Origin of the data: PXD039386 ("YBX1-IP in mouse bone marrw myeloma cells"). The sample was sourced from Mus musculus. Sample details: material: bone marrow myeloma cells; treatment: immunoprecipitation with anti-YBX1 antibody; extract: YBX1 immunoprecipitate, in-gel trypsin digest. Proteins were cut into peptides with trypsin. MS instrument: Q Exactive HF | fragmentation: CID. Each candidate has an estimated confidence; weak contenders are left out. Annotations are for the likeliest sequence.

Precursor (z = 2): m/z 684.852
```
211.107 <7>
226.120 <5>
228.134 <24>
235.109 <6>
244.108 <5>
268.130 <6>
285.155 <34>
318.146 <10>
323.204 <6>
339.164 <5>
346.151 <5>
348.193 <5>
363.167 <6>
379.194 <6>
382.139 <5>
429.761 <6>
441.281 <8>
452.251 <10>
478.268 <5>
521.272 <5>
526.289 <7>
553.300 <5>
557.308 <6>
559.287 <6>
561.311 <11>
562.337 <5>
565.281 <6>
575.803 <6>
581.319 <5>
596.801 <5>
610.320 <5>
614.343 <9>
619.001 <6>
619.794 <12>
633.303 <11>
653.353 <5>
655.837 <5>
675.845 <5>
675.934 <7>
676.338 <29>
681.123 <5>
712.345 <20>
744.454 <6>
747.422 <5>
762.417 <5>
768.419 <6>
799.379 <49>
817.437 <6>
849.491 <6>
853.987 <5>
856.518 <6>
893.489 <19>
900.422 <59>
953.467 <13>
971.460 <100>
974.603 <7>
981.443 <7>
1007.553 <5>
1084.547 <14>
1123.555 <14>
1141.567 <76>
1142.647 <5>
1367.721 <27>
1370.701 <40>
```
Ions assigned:
565.281: y4
712.345: y5
799.379: y6
900.422: y7
971.460: y8
1084.547: y9
1141.567: y10
228.134: b2
285.155: b3
1123.555: y10-H2O
211.107: b2-NH3
268.130: b3-NH3
452.251: b5-NH3
553.300: b6-NH3
675.845: precursor-H2O++
676.338: precursor-NH3++
235.109: internal-SF
Proposed peptides: {"NLGLATSFFNER": "99%"}
Backbone bonds with an ion: 7 of 11
Observed mass: 1367.689 Da
Stretches of unproven order: N1-L2, F9-R12